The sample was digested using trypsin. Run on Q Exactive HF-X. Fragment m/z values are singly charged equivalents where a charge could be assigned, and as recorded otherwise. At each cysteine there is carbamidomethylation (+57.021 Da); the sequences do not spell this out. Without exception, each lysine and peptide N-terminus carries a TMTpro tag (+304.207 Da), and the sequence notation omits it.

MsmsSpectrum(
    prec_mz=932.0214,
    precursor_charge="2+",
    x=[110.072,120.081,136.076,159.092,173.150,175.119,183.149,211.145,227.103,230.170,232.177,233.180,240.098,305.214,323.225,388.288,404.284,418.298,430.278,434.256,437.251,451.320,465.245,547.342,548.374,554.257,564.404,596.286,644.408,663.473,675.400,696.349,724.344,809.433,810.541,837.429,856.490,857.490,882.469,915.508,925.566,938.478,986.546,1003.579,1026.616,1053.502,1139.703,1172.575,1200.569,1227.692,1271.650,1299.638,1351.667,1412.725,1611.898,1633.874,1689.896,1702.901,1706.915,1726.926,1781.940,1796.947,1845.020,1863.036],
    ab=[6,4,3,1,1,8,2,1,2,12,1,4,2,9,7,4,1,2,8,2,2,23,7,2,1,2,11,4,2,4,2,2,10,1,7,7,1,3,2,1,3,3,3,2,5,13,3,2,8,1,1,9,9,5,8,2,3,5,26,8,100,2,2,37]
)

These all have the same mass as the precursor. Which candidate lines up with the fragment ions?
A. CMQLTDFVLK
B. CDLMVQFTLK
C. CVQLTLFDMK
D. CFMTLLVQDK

Final answer: A, CMQLTDFVLK. Count of matched b and y ions: 16 for A, 5 for B, 3 for C and 3 for D.

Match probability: 99%
Fragment annotation: 1863.04 (precursor) | 451.32 (y1) | 1053.50 (b6) | 564.40 (y2) | 724.34 (b3) | 305.21 (tag ion) | 1299.64 (b8) | 1200.57 (b7) | 810.54 (y4) | 837.43 (b4) | 465.25 (b1) | 1412.73 (b9) | 1026.62 (y6) | 120.08 (imm(F)) | 663.47 (y3) | 596.29 (b2) | 925.57 (y5) | 938.48 (b5) | 1139.70 (y7) | 1172.58 (a7) | 437.25 (a1) | 696.35 (a3) | 809.43 (a4) | 1271.65 (a8)